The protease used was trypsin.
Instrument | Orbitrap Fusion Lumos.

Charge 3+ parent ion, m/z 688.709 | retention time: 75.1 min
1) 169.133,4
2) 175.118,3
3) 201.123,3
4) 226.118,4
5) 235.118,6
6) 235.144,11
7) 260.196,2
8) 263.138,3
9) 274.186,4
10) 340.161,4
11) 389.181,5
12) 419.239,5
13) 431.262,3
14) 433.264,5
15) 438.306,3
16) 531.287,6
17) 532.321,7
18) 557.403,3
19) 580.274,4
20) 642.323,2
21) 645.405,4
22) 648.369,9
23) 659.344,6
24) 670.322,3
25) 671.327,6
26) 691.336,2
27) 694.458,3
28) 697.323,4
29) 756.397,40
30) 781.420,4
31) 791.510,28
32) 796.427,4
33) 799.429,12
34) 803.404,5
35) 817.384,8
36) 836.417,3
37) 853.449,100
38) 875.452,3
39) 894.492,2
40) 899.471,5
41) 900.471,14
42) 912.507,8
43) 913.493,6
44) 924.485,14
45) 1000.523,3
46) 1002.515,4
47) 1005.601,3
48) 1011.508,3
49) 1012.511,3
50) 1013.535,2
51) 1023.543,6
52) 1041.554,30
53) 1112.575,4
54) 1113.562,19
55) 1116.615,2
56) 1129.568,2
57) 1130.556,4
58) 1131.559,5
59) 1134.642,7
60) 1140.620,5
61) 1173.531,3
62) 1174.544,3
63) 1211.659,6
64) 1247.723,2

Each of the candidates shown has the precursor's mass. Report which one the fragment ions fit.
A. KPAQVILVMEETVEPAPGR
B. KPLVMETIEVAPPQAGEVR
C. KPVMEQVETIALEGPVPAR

Answer: B
Matched b and y ions: 1 for A, 14 for B and 1 for C.

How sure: 0.99
Peaks accounted for:
175.118,y1
226.118,internal PQ
274.186,y2
438.306,b4
531.287,y5
580.274,internal PPQAGE
642.323,y6-NH3
659.344,y6
756.397,y7
781.420,b7-H2O
799.429,b7
836.417,y8-NH3
853.449,y8
912.507,b8
924.485,y9
1023.543,y10
1041.554,b9
1140.620,b10
1211.659,b11